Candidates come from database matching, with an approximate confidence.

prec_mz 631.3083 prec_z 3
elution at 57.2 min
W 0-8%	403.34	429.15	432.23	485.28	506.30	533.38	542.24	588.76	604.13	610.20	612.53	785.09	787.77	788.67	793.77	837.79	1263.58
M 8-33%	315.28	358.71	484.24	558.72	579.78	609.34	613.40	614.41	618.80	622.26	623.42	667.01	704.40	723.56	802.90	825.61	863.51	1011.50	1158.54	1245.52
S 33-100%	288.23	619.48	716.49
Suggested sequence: ELGM(ox)LPDKEFSPEDIR
Confidence: near certain, 99%
Chemical formula: C82H130N20O29S; Calculated mass: 1890.9033 Da; Mass error: -0.1 ppm; Bond coverage: 8 of 15; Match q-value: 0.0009; Neutral mass: 1890.903 Da
Fragment ions:
| m/z | ion |
|---|---|
| 288.23 | y2 |
| 403.34 | y3 |
| 315.28 | y5²⁺ |
| 716.49 | y6 |
| 358.71 | y6²⁺ |
| 863.51 | y7 |
| 432.23 | y7²⁺ |
| 667.01 | y11²⁺ |
| 723.56 | y12²⁺ |
| 825.61 | y14²⁺ |
| 1263.58 | b11 |
| 802.90 | b14²⁺ |
| 609.34 | y10-H2O²⁺ |
| 429.15 | b4-H2O |
| 542.24 | b5-H2O |
| 1011.50 | b9-H2O |
| 506.30 | b9-H2O²⁺ |
| 1158.54 | b10-H2O |
| 579.78 | b10-H2O²⁺ |
| 623.42 | b11-H2O²⁺ |

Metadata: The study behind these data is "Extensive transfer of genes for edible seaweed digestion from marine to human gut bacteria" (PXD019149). The sample originates from Bacteroides thetaiotaomicron. The sample: strain: 3731. Digestion enzyme: trypsin. The fragmentation method was CID, and the measurements were made on LTQ Orbitrap Classic. Low-resolution MS/MS; allow 0.5 m/z on fragment masses.